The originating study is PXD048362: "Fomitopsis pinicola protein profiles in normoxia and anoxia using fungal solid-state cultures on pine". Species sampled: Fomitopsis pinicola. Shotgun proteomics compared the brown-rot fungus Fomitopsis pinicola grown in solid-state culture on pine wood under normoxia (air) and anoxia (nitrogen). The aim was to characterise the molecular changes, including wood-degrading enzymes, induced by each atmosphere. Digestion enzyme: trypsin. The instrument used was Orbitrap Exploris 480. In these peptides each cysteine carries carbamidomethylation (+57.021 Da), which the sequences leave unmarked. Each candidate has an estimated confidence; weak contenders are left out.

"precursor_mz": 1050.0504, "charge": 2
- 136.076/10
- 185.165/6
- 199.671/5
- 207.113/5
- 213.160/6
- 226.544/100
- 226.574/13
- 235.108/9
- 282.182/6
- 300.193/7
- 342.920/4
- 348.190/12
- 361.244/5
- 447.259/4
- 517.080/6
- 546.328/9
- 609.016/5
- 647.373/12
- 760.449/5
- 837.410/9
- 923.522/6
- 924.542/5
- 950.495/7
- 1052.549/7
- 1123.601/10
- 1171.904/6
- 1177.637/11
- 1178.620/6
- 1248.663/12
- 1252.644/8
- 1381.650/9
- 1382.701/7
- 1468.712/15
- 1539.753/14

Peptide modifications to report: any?
No.

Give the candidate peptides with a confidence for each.
LVSFLASEEAEYITGQTIK
Conf.: 0.99

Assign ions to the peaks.
y3: 361.24
y5: 546.33
y6: 647.37
y7: 760.45
y8: 923.52
y10: 1123.60
y11: 1252.64
y13: 1468.71
y14: 1539.75
b2: 213.16
b3: 300.19
b4: 447.26
b3-H2O: 282.18
a2: 185.17
internal SFL: 348.19
imm Y: 136.08